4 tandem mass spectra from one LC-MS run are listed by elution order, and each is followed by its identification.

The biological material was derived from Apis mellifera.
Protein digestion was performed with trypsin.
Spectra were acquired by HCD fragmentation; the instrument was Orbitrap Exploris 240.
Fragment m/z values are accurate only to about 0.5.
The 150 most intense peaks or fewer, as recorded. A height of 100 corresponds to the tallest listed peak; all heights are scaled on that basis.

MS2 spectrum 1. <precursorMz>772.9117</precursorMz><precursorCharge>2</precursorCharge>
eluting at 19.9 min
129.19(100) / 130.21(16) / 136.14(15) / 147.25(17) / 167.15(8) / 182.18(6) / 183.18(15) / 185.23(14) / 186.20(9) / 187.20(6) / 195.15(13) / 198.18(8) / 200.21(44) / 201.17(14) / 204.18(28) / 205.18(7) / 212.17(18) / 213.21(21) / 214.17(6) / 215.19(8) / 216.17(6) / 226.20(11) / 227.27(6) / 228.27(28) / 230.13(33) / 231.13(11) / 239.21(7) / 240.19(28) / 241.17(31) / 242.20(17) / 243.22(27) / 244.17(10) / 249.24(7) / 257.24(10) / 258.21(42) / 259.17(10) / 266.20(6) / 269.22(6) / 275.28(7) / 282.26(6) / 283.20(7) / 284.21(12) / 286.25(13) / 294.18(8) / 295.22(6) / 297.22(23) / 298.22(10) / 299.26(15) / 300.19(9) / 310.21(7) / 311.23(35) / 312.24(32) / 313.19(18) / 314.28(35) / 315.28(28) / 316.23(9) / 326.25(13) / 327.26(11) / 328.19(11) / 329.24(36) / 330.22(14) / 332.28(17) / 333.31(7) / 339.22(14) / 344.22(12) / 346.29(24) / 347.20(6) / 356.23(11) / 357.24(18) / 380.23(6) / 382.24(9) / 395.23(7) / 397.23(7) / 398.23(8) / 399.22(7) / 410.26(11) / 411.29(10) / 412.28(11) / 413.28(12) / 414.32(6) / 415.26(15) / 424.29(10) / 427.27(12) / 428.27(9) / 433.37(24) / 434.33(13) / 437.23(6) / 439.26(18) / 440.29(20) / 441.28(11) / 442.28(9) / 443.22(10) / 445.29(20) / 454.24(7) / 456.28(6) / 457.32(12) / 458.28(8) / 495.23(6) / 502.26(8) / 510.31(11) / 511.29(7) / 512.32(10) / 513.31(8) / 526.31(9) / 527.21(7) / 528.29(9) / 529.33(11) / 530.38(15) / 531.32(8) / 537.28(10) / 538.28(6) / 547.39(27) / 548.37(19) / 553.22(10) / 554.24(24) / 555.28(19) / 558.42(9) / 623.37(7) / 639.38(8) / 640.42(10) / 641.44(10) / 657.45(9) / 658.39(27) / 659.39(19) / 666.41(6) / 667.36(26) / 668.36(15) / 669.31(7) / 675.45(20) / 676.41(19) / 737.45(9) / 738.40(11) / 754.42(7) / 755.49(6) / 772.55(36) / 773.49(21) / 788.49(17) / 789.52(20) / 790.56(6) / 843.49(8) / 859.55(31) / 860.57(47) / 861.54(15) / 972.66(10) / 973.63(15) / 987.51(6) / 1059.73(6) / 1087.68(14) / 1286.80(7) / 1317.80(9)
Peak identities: y1-H2O 129.19, y1 147.25, a2 200.21, b2 228.27, y2-H2O 257.24, y2 275.28, a3 329.24, b3-H2O 339.22, y3 346.29, b3 357.24, y4-H2O 427.27, y4 445.29, y5 558.42, y9 972.66, b9 987.51, y10 1059.73, y12 1317.80
Top candidate: VKEESDVEAIVAQK
Reliability: strong
Alternatives: nothing close

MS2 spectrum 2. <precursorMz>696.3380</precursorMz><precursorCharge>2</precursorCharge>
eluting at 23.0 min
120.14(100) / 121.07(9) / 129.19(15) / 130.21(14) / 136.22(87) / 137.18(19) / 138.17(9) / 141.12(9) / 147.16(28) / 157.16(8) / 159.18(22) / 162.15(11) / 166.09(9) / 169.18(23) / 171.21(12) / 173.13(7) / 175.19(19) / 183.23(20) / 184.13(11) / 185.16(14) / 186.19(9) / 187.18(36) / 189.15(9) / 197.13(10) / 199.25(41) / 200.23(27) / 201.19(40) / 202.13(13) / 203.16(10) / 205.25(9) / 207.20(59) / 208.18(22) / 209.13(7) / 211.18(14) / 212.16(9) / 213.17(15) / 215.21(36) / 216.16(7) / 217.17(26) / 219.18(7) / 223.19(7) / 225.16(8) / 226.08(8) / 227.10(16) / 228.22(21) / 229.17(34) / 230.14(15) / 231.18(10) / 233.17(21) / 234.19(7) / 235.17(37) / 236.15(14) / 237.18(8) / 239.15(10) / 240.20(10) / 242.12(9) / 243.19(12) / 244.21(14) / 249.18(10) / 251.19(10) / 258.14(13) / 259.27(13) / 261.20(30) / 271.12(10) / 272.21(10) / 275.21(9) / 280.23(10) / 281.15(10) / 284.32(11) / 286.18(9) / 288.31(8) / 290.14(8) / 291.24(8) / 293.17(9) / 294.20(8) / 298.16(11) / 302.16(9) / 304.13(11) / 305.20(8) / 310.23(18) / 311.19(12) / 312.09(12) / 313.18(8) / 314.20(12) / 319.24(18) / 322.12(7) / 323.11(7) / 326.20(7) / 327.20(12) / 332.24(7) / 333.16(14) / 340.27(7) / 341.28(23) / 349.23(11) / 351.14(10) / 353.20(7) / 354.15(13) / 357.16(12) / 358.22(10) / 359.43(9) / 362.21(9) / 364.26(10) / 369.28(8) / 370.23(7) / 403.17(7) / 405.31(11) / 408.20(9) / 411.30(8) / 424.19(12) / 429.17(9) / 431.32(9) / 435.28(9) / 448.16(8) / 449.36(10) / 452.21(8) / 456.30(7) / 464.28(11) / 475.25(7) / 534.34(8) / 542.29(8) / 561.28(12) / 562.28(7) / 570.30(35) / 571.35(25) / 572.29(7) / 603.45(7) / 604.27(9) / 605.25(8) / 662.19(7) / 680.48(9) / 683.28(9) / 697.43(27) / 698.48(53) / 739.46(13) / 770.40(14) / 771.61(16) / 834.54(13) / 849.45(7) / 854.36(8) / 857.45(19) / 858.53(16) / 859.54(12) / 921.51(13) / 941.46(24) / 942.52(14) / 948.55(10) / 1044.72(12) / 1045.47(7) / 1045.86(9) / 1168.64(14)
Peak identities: y1 147.16, immonium W 159.18, a2 201.19, b2-H2O 211.18, b2 229.17, y3 319.24, b3-H2O 340.27, y4 448.16, y5 561.28, a9 1045.47
Top candidate: VEESTWVIEDGK
Reliability: strong
Alternatives: nothing close

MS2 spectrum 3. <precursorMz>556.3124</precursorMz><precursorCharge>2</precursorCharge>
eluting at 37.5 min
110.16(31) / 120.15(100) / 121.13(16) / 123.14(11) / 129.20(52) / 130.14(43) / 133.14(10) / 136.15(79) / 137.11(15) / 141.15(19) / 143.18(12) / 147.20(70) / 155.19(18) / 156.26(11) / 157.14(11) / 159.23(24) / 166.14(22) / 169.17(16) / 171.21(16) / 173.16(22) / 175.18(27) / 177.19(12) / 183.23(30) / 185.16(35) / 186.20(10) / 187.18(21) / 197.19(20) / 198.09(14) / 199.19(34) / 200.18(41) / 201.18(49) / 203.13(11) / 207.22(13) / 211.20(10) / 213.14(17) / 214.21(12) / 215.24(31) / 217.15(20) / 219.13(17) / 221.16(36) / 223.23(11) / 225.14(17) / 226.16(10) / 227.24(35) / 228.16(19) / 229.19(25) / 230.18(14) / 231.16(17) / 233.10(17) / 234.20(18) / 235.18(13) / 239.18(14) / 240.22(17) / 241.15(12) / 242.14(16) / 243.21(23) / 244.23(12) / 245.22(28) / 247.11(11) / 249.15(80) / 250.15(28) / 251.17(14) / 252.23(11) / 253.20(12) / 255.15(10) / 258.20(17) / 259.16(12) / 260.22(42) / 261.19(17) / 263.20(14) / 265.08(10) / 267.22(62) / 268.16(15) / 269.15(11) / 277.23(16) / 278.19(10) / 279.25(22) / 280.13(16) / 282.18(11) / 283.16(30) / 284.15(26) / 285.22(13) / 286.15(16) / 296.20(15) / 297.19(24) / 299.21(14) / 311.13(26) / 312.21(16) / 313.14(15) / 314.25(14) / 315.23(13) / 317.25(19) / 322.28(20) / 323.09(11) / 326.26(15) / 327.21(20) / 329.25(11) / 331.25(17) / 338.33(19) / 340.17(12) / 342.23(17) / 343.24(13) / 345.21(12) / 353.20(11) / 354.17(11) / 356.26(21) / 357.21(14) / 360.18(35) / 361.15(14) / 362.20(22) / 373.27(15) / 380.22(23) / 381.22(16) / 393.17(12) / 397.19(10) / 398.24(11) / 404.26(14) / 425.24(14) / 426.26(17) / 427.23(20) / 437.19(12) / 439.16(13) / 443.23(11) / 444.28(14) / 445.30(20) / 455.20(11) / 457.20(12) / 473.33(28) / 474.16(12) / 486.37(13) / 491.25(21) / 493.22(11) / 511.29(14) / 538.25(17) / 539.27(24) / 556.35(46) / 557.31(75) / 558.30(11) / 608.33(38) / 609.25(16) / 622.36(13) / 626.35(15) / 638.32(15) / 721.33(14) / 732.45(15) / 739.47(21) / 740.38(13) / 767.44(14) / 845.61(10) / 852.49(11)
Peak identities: immonium H 110.16, y1-H2O 129.20, y1 147.20, a2 239.18, b2-H2O 249.15, y2 260.22, b2 267.22, b3-H2O 362.20, y3 373.27, b3 380.22, y4 486.37, b4 511.29, b5-H2O 608.33, b5-H2O isotope 609.25, b5 626.35, y6 732.45, b6 739.47, b6 isotope 740.38, y7 845.61, b7 852.49
Top candidate: EHLMDLILK
Reliability: very strong
Alternatives: nothing close

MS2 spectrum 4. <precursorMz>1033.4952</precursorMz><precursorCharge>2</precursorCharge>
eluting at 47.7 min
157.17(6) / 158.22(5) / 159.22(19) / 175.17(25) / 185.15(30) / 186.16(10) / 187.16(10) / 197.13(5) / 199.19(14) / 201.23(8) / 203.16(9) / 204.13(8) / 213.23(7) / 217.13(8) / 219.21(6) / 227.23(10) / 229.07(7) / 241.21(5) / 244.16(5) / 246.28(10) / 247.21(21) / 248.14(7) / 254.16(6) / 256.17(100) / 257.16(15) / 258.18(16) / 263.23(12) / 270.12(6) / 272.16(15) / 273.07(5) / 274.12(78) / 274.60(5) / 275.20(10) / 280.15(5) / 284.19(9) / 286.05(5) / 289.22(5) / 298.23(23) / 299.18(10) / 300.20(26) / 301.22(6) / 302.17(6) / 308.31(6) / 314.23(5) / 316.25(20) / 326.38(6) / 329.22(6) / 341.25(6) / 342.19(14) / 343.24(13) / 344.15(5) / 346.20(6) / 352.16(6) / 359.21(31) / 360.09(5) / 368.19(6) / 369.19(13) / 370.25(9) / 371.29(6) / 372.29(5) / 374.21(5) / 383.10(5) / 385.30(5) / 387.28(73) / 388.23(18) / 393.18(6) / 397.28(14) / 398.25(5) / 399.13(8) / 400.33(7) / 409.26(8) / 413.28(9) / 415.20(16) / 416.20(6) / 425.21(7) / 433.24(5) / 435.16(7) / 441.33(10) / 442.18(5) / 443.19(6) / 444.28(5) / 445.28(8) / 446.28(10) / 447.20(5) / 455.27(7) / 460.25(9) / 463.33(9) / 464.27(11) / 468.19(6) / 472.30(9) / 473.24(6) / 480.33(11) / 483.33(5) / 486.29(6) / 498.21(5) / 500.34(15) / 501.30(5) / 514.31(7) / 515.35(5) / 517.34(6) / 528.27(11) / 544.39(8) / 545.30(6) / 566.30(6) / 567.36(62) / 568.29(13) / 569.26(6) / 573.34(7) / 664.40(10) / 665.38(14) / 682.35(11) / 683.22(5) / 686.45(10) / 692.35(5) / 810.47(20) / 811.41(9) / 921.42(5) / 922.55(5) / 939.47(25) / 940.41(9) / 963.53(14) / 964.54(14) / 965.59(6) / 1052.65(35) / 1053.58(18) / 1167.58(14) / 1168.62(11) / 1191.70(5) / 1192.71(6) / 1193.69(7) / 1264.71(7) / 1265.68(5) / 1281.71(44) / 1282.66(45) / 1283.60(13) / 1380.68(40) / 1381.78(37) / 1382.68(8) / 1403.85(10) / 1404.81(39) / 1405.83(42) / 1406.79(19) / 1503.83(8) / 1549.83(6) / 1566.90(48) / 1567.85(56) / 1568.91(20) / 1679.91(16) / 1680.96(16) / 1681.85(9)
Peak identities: y1-H2O 157.17, immonium W 159.22, y1 or a2 175.17, b2-H2O 185.15, b2 203.16, y2 246.28, b3-H2O 256.17, b3 274.12, a4 359.21, b4-H2O 369.19, b4 387.28, b4 isotope 388.23, y3 409.26, y4-NH3 463.33, a5 472.30, y4 480.33, b5 500.34, b5 isotope 501.30, y5 567.36, y5 isotope 568.29, y6-H2O 664.40, y6-NH3 665.38, y6 682.35, y6 isotope 683.22, b6 686.45, y7 810.47, y7 isotope 811.41, y8-H2O 921.42, y8 939.47, y8 isotope 940.41, y9 1052.65, y9 isotope 1053.58, y10 1167.58, y10 isotope 1168.62, y11-NH3 1264.71, y11-NH3 isotope 1265.68, y11 1281.71, y12 1380.68, y12 isotope 1381.78, y13-NH3 1549.83, y13 1566.90, y13 isotope 1567.85, y14 1679.91, y14 isotope 1680.96
Top candidate: DSAIIWVNDIEQDSAYAR
Reliability: very strong
Alternatives: nothing close